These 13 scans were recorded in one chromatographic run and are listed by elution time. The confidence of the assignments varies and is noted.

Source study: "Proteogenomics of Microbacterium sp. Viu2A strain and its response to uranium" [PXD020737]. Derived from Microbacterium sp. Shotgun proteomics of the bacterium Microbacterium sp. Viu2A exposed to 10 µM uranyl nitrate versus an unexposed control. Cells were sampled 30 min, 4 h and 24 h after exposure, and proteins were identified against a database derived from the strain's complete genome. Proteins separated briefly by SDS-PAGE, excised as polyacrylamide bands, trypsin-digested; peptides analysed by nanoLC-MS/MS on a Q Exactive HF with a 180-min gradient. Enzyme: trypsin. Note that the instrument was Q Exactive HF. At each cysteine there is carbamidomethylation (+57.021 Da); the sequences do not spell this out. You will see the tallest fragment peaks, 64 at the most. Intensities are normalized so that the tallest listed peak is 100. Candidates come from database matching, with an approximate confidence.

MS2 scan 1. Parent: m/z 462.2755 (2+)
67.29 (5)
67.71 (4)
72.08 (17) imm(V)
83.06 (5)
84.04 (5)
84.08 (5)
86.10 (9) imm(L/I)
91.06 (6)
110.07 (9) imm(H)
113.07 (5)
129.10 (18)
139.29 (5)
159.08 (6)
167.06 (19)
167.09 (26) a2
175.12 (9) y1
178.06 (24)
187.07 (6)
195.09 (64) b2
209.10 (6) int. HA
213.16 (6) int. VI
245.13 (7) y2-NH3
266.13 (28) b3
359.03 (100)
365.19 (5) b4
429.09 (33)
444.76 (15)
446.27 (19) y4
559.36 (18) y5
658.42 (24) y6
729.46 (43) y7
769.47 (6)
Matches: {"GHAVIAISR": "very high, 99%"}
Molecular formula: C40H70N14O11

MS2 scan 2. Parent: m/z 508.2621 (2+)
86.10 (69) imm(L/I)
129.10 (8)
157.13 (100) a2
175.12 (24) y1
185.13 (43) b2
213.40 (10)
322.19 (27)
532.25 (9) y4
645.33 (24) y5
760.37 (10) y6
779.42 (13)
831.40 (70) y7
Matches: {"AIADIQNDR": "very high, 99%"}
Molecular formula: C41H70N14O16

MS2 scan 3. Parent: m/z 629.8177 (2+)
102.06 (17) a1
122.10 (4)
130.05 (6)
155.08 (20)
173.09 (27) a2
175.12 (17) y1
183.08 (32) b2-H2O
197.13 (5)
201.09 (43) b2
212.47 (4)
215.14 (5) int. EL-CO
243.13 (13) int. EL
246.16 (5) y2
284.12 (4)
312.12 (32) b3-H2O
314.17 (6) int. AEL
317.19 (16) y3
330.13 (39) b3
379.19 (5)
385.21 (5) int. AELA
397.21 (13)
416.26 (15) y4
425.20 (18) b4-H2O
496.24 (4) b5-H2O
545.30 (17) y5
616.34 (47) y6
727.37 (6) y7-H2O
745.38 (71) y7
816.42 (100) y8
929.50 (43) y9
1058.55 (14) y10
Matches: {"EAELAEAEVAAR": "very high, 99%"}
Molecular formula: C52H87N15O21

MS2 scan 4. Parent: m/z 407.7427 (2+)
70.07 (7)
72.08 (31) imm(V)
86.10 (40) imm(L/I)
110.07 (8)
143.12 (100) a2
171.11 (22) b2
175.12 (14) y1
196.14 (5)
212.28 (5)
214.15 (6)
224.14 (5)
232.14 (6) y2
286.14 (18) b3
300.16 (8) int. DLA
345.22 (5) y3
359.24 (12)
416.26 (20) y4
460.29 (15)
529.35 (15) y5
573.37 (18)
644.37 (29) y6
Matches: {"AVDLALGR": "very high, 99%"}
Molecular formula: C35H63N11O11

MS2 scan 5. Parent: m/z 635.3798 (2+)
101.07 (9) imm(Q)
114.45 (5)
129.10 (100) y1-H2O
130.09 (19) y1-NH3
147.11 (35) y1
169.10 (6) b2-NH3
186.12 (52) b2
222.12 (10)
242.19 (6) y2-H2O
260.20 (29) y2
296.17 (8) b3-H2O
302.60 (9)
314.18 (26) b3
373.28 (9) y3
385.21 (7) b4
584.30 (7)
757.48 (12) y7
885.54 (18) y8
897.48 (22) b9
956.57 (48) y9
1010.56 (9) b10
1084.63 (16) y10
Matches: {"GKQAQEALAILK": "very high, 99%"}
Molecular formula: C56H100N16O17

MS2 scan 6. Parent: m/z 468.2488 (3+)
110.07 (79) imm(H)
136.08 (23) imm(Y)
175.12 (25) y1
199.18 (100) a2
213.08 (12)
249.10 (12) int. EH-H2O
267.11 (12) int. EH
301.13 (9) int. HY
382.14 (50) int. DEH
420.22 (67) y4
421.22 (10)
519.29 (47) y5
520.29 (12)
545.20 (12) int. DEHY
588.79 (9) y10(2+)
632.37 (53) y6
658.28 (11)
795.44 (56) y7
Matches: {"LIDEHYLVGSTR": "very high, 99%"}
Molecular formula: C62H99N17O20

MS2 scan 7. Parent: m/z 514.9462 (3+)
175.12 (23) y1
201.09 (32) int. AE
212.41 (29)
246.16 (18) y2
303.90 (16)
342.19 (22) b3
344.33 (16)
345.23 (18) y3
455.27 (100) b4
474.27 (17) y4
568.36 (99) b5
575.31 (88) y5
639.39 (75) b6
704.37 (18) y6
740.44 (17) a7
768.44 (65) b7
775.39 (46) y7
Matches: {"RNALIAEAETEVAR": "very high, 99%"}
Molecular formula: C64H111N21O23

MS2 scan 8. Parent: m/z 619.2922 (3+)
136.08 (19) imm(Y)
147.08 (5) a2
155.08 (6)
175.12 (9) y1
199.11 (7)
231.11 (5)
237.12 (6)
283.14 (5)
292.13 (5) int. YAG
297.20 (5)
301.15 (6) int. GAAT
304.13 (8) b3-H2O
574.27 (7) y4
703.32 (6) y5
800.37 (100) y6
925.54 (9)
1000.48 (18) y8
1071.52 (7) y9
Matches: {"SSFTYAGAATVPEFHDR": "high, 90%"}
Molecular formula: C83H118N22O27

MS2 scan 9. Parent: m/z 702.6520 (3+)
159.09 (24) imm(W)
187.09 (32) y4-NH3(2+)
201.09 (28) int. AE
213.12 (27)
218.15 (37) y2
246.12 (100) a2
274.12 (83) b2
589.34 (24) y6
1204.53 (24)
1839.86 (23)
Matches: {"SWAEEEAVEQGWDAKGDAK": "low, 60%", "none of these": "low, 40%"}

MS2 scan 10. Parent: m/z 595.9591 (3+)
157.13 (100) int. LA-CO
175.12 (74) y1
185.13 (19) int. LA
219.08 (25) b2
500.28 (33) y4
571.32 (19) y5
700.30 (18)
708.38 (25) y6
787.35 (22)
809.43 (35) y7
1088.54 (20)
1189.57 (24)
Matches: {"MSLAAGADM(ox)ITHAPLDR": "moderate, 75%", "M(ox)SLAAGADMITHAPLDR": "very low, 10%"}
Positional isomers that this scan does not fully resolve.

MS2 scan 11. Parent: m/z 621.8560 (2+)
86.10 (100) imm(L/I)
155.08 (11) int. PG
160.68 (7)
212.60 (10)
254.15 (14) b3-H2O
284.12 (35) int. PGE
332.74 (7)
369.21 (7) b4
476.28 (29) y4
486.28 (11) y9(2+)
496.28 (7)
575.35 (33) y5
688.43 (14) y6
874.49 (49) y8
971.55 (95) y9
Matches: {"ASLPGEIVLTSR": "high, 90%"}
Molecular formula: C54H95N15O18

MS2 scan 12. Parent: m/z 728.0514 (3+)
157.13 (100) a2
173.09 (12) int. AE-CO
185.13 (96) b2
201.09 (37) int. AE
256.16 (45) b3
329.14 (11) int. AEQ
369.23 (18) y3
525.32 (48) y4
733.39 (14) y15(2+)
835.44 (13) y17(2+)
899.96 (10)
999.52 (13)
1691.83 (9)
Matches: {"ALAEQGFGGILGVGQGSDRPPR": "high, 90%"}
Molecular formula: C94H152N30O30

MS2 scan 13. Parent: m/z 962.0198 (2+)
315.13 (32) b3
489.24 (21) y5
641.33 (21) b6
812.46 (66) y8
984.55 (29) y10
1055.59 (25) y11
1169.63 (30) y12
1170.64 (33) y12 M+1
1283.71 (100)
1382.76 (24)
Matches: {"DAQLNVLNAATPLLGEGAR": "high, 90%"}
Molecular formula: C82H139N25O28